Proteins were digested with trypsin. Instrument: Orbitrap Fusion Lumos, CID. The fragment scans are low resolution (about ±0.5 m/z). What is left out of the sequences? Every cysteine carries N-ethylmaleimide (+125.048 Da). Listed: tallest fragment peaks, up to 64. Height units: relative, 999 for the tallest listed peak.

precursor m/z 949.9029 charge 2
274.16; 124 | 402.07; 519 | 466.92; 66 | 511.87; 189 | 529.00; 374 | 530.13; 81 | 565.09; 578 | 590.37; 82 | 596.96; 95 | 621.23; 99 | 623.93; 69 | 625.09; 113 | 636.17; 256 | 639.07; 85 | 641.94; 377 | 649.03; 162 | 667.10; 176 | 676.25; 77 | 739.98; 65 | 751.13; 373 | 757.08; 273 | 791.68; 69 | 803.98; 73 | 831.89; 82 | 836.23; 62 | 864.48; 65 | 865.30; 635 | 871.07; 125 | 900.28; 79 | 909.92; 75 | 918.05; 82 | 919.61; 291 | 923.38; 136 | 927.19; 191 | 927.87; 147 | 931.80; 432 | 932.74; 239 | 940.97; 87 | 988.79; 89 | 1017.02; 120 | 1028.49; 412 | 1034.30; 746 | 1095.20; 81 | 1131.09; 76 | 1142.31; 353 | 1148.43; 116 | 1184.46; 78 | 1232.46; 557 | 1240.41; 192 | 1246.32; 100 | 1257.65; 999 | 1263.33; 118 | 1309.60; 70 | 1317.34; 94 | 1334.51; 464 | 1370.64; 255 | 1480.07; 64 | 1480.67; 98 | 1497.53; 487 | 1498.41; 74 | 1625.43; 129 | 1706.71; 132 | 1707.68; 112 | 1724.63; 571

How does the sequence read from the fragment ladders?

Neutral mass 1897.791 Da (precursor m/z 949.9029, 2+).

y series read C-terminus first; origin at water plus a proton (19.018):
y2 274.16: +255.14 = tentatively R + V, order unknown
y3 402.07: +127.91 = K/Q
y4 565.09: +163.02 = Y
y5 636.17: +71.08 = A
y6 751.13: +114.96 = D
y7 865.30: +114.17 = N
y8 1028.49: +163.19 = Y
y9 1142.31: +113.82 = N
y10 1257.65: +115.34 = D
y11 1370.64: +112.99 = L/I
Step from the last y ion to MH+: 528.16 = an unread stretch

b ions read from the N-terminal end; the starting point is a proton (1.007):
b(n) 529.00: +527.99 = an unread stretch
b(n) 641.94: +112.94 = L/I
b(n) 757.08: +115.14 = D
b(n) 871.07: +113.99 = N
b(n) 1034.30: +163.23 = Y
b(n) 1148.43: +114.13 = N
b(n) 1263.33: +114.90 = D
b(n) 1334.51: +71.18 = A
b(n) 1497.53: +163.02 = Y
b(n) 1625.43: +127.90 = K/Q
b(n) 1724.63: +99.20 = V
MH+ less water exceeds the last b ion by 156.16, corresponding to R

Sequence with mass gaps: {527.99}LDNYNDAY(K/Q)VR. Leu and Ile weigh the same, so both are written L.

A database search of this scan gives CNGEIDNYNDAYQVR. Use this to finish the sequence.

527.99 Da is C(nem)NGE, whose residues add up to 528.164.
Total: 1897.790 Da calculated, 1897.791 Da from the precursor.

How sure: almost certain
Peaks accounted for: y10 (1257.65); b8 (1034.30); y7 (865.30); y4 (565.09); b14 (1724.63); y3 (402.07); b12 (1497.53); b11 (1334.51); y8 (1028.49); b5 (641.94); b4 (529.00); y6 (751.13); y9 (1142.31); b6 (757.08); y5 (636.17); y11 (1370.64); y10-NH3 (1240.41); b4-NH3 (511.87); b14-H2O (1706.71); b13 (1625.43); b7 (871.07); y2 (274.16); b10 (1263.33); b9 (1148.43); b5-NH3 (625.09); b14-H2O isotope (1707.68); b10-NH3 (1246.32); b11-NH3 (1317.34); parent-H2O++ (940.97); b4 isotope (530.13); b9-NH3 (1131.09); b12 isotope (1498.41); b5-H2O (623.93); b6-NH3 (739.98); y14++ (836.23)